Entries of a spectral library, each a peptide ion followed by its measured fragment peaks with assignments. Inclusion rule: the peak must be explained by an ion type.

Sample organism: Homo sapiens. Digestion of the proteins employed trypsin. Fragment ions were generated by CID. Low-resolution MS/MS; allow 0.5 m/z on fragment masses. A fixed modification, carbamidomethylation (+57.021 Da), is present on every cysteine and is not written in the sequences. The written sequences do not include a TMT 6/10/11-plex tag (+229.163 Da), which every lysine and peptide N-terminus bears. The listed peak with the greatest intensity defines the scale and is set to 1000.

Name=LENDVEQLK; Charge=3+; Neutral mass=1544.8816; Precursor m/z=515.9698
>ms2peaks
585.90	1000 [b8(2+)]
376.23	971 [y1]
529.47	400 [b7(2+)]
465.35	392 [b6(2+)]
489.36	275 [y2]
800.24	237 [b5]
400.90	231 [b5(2+)]
617.43	153 [y3]
801.35	116 [b5+i]
377.28	102 [y1+i]
929.39	91 [b6]
701.27	91 [b4]
309.17	83 [y3(2+)]
509.95	81 [prec-H2O(3+)]
373.70	76 [y4(2+)]
1057.46	67 [b7]
490.34	63 [y2+i]
746.57	32 [y4]
702.42	26 [b4+i]
//
P(correct): 98%

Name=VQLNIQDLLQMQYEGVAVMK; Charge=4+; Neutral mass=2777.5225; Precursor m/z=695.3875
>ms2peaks
507.29	1000 [y2]
376.49	860 [y1]
577.46	637 [b8(2+)]
633.95	556 [b9(2+)]
606.48	460 [y3]
1052.04	382 [b16(2+)]
677.40	266 [y4]
1087.15	261 [b17(2+)]
508.32	182 [y2+i]
813.33	156 [y12(2+)]
827.65	122 [b12(2+)]
797.58	77 [b5]
563.29	76 [y8(2+)]
//
P(correct): 99%